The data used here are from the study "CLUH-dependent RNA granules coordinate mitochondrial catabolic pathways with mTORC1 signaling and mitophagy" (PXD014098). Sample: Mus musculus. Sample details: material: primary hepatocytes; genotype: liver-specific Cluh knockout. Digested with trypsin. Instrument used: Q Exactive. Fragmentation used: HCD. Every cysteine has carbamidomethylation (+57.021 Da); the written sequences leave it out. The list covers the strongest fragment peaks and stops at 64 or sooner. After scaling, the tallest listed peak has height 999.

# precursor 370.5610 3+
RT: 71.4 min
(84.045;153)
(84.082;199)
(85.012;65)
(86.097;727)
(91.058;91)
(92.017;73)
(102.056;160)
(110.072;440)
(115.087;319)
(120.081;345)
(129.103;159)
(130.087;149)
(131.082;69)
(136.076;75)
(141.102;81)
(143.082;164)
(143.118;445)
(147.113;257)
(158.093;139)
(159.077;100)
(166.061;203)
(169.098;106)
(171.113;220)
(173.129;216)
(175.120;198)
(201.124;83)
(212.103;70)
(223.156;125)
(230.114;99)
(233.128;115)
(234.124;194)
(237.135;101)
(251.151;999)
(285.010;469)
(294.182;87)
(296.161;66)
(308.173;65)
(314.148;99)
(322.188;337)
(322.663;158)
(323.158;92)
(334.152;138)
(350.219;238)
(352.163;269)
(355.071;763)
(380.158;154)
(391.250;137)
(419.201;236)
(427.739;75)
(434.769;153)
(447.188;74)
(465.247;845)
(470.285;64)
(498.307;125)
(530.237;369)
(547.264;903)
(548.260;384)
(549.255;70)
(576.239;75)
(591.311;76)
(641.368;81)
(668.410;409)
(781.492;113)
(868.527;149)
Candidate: VAASLGIHTIK - 99%
Modifications: none; Elemental formula: C50H88N14O14; Precursor mass error: +0.7 ppm; Intensity explained: 28%; Backbone bonds with an ion: 6 of 10; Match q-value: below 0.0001; Protein match: Acyl-CoA dehydrogenase family member 10 (Acad10, Q8K370); Protein positions: 220-230; Observed mass: 1108.661 Da
Peak labels:
84.082	Imm-K-NH3
86.097	Imm-L/I
110.072	Imm-H
129.103	y1-H2O
130.087	y1-NH3
143.118	a2
147.113	y1
171.113	b2
212.103	internal AAS-H2O
230.114	internal AAS
308.173	internal GIH
391.250	y7²⁺
434.769	y8²⁺
470.285	y9²⁺
498.307	y4
668.410	y6
781.492	y7
868.527	y8